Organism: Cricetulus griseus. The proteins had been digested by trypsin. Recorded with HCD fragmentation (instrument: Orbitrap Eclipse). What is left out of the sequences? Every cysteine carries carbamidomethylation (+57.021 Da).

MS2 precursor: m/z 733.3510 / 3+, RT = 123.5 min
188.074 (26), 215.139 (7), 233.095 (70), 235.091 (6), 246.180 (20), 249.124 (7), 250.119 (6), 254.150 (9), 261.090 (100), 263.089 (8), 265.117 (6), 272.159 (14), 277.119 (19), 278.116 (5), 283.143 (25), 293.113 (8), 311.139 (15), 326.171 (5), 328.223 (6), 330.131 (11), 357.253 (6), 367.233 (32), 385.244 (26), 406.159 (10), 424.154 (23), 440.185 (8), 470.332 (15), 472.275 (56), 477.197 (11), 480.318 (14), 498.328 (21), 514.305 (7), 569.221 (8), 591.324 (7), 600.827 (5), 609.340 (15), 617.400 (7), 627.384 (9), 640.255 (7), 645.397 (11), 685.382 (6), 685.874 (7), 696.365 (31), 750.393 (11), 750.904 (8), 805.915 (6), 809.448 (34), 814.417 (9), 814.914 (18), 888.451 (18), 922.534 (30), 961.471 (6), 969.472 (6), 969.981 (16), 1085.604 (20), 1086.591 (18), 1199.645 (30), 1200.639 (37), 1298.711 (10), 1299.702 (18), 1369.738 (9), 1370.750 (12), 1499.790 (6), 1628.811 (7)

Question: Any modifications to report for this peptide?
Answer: The answer is no.

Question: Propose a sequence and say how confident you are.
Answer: MEYFEEAVNYLLSHPEVK (confidence 0.99)

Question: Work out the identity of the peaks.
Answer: 246.180 y2 | 472.275 y4 | 609.340 y5 | 696.365 y6 | 809.448 y7 | 922.534 y8 | 1085.604 y9 | 1199.645 y10 | 1298.711 y11 | 1369.738 y12 | 685.382 y12^2 | 814.417 y14^2 | 969.472 y16^2 | 261.090 b2 | 424.154 b3 | 591.324 y5-H2O | 805.915 y14-NH3^2 | 233.095 a2 | 249.124 internal FE-CO | 265.117 internal EY-CO | 277.119 internal FE | 283.143 internal YF-CO | 293.113 internal EY | 311.139 internal YF | 326.171 internal PEV | 330.131 internal EEA | 406.159 internal FEE | 477.197 internal FEEA | 569.221 internal EYFE | 1200.639 y10+i | 1370.750 y12+i

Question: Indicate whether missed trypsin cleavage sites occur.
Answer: No missed cleavages.

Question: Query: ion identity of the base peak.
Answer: You are looking at b2 at m/z 261.090, which corresponds to the first 2 residues (ME), charge 1+.

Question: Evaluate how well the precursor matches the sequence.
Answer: From the calculated m/z, 733.3540, an error of -4.1 ppm follows.